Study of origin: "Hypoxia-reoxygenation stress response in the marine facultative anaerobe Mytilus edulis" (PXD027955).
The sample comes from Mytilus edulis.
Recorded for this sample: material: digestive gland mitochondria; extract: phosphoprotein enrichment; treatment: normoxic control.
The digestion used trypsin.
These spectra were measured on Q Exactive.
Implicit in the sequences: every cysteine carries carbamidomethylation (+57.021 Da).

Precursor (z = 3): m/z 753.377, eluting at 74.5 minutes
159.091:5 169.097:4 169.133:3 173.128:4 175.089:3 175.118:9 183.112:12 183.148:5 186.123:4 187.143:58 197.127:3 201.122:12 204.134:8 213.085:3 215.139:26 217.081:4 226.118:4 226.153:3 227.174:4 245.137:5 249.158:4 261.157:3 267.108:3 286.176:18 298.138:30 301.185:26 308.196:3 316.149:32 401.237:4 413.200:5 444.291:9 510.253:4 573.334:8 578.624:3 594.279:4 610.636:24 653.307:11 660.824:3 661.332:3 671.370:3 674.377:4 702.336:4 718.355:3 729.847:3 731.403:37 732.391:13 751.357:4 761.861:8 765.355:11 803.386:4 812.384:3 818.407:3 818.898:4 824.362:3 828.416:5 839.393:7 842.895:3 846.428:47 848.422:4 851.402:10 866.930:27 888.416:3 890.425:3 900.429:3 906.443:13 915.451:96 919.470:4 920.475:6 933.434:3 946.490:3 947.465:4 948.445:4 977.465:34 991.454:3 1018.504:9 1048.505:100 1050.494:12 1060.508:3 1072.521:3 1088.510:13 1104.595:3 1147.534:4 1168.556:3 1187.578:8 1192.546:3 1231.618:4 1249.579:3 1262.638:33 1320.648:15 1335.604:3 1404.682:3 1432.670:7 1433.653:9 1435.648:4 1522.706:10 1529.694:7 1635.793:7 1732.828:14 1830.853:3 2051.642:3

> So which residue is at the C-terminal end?
It is lysine (K).

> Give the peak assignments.
915.451 [y17++]; 316.149 [b3+]; 298.138 [b3-H2O+]; 866.930 [y16++]; 301.185 [y3+]; 1320.648 [y12+]; 1732.828 [y16+]; 906.443 [y17-H2O++]; 201.122 [b2+]; 183.112 [b2-H2O+]; 1522.706 [y14+]; 761.861 [y14++]; 204.134 [y2+]; 1635.793 [y15+]; 920.475 [b9-H2O+]; 413.200 [internal PLSD]; 173.128 [a2+]; 510.253 [internal PPLSD]; 226.118 [internal APG]; 186.123 [y2-H2O+]; 661.332 [y12++ isotope]; 308.196 [internal LPP]; 660.824 [y12++]; 818.407 [y15++]; 671.370 [y7+]

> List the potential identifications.
VTDLPPLSDSENYRPTTAPGK (confidence 90%)

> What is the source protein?
non-specific serine/threonine protein kinase (MEDL_43254, A0A8S3TAA1), residues 635 to 655; the same sequence is also encoded elsewhere (other genes: 1).

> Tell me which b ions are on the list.
b2 and b3.